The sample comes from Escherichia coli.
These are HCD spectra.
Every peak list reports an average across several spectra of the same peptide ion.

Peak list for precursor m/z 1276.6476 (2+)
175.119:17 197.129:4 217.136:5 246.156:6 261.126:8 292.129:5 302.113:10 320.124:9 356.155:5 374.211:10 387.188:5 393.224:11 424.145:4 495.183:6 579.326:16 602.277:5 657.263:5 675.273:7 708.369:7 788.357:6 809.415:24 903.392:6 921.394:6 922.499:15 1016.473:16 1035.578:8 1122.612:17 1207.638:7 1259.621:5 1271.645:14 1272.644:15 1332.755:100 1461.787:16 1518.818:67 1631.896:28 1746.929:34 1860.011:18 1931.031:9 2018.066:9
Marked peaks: {"y1 +R": 175.12, "y2 +A": 246.16, "y3 +F": 393.22, "y5 +SV": 579.33, "y6 +E": 708.37, "y7 +T": 809.42, "y8 +I": 922.50, "y9 +L": 1035.58, "y10 +S": 1122.61, "y12 +PL": 1332.76, "y13 +E": 1461.79, "y14 +G": 1518.82, "y15 +L": 1631.90, "y16 +D": 1746.93, "y17 +L": 1860.01, "y18 +A": 1931.03, "y19 +S": 2018.07, "b2 +W[Dioxidation]T": 320.12, "b8": 921.39, "b2-H2O": 302.11, "b6-H2O": 675.27, "b7-H2O": 788.36, "b8-H2O": 903.39, "b9-H2O": 1016.47, "a2": 292.13, "internal SALD": 387.19}
Sequence: W[Dioxidation]TSQSALDLGEPLSLITESVFAR (confidence 99%)
Modifications: dioxidation on W1
Formula: C113H178N28O39
Source protein: 6-phosphogluconate dehydrogenase, decarboxylating (gnd, P00350)
Order not fixed by the main ion series: W1-T2, S3-Q4, P12-L13, S19-V20